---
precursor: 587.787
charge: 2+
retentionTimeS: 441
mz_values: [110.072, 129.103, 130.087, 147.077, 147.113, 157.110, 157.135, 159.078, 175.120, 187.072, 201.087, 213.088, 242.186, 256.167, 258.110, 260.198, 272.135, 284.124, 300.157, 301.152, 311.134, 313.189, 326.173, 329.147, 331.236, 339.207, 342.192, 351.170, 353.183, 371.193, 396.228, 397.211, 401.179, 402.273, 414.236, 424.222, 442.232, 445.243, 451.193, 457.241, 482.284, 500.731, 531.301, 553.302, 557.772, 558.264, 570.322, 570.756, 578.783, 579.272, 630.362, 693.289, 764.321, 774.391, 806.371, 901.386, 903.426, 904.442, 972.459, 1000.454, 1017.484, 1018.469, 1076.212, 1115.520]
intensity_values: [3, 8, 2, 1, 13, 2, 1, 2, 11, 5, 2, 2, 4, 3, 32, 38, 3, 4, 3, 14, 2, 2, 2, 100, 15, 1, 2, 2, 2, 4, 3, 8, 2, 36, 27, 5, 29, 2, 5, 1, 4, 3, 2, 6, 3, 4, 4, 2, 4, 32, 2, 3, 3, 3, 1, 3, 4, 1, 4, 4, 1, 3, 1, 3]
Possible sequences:
* RDEYEAHVR: 90%
Molecular formula: C49H75N17O17
Theoretical neutral mass: 1173.5527 Da
Backbone bonds with an ion: 7 of 8
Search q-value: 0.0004
Source protein: NADH-quinone oxidoreductase subunit F (SAMN02745219_02957, A0A1M6KRM0)
Observed mass: 1173.559 Da
Peptide ends: one end was not made by the enzyme
Order not shown by the fragments: Y4-E5
Labelled peaks: 110.072 Imm-H, 157.110 y1-H2O, 175.120 y1, 272.135 b2, 401.179 b3, 451.193 b7²⁺, 482.284 y4, 500.731 b8²⁺, 578.783 prec-H2O²⁺, 579.272 prec-NH3²⁺, 693.289 b5, 764.321 b6, 774.391 y6, 901.386 b7, 903.426 y7, 972.459 a8, 1000.454 b8, 1018.469 y8

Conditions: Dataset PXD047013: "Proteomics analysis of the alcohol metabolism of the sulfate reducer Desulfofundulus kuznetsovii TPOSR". The biological source of the sample is Desulfofundulus sp. TPOSR. Sample details: strain: TPOSR (DSM 110707); genome: GCF_011393055.1; material: cells; time: mid-exponential phase. The protein sample was treated with trypsin for digestion. Fragment spectra were generated by HCD and measured on Orbitrap Exploris 480.